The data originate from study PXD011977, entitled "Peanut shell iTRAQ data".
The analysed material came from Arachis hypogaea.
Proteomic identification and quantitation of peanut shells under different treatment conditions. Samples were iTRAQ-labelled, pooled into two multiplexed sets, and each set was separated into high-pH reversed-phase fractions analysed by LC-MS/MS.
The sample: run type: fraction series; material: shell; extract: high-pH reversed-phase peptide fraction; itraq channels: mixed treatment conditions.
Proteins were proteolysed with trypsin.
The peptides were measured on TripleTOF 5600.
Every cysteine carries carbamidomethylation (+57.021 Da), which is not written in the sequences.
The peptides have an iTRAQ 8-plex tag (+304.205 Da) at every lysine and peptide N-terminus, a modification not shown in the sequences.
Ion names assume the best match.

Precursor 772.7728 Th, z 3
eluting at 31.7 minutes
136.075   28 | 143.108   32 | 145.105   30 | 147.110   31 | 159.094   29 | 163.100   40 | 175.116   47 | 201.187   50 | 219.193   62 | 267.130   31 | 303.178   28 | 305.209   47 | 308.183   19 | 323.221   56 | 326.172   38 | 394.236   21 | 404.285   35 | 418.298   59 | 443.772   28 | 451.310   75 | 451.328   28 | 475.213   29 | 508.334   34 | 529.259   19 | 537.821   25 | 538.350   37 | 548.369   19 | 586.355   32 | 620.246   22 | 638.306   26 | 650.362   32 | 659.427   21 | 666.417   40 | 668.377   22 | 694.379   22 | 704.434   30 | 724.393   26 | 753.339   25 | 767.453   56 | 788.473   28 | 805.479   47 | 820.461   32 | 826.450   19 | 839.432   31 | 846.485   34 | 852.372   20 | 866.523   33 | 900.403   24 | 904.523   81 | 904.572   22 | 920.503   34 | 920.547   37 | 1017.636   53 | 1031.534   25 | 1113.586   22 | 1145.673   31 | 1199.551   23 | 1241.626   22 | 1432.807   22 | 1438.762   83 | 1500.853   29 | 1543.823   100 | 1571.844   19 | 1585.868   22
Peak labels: 305.209 [whole tag] | 418.298 [b1] | 451.310 [y1] | 508.334 [y2] | 548.369 [a3] | 666.417 [y4] | 704.434 [b4] | 767.453 [y5] | 805.479 [b5] | 866.523 [y6] | 904.523 [b6] | 1017.636 [b7] | 1145.673 [b9]
Shortlist:
1) LASQTVLGAASM(+15.99)VTGTGK [very strong]
Error: -0.6 ppm
Explained intensity: 27%
Taxon: Arachis hypogaea
Observed mass: 2315.297 Da
Order not fixed by the main ion series: A2-Q4, G8-A9, A10-M12, G15-T16